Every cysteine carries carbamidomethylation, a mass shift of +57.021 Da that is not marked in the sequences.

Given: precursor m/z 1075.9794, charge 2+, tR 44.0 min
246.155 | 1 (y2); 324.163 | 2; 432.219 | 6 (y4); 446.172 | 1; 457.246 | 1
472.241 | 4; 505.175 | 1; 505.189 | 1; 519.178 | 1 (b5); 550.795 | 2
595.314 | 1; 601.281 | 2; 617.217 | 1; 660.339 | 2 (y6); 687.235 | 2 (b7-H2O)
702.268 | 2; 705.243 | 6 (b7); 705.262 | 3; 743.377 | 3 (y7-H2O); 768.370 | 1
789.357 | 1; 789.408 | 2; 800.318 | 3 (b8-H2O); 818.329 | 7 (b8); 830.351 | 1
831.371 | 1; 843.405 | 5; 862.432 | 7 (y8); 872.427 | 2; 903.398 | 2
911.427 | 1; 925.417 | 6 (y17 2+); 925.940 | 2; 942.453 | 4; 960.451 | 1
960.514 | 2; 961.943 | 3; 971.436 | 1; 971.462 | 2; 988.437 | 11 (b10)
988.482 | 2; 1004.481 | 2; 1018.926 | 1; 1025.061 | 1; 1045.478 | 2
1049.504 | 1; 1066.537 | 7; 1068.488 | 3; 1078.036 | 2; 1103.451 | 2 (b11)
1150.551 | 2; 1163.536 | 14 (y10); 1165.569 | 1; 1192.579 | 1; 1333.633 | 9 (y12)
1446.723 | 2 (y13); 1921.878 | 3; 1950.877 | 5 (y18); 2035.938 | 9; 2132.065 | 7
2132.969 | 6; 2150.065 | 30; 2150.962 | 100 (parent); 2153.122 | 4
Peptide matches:
1. AETGCDALGLDWTTDIADAR - 99%
Mods: only the fixed ones
Chemical formula: C89H139N25O35S
Theoretical neutral mass: 2149.9586 Da
Intensity explained: 57%
Bonds covered: 11 of 19
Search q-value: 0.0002
Protein: Uroporphyrinogen decarboxylase (hemE, Q8X6X5)
Location: 260-279
Protein's organism: Escherichia coli
Termini: one end was not made by the enzyme
Residues the ladder does not order: A1-E2, G4-C5, D6-A7, G9-L10, D15-I16, A17-D18, A19-R20

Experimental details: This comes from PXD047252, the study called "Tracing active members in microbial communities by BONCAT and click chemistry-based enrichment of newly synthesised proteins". Species listed for the study: Saccharomyces cerevisiae and Escherichia coli str. K-12 substr. W3110. The study develops a workflow to enrich newly synthesised proteins labelled by BONCAT (azidohomoalanine) using click chemistry and streptavidin affinity capture for metaproteomics. It was tested on a mixture of AHA-labelled E. coli shifted from glucose to lactose and unlabelled yeast. It was then applied to a laboratory biogas reactor community shifted from glucose to ethanol. The sample: extract: newly synthesised protein eluate (amino acid-blocked streptavidin beads). Protease for the digest: trypsin. These spectra were measured on Bruker Daltonics timsTOF series.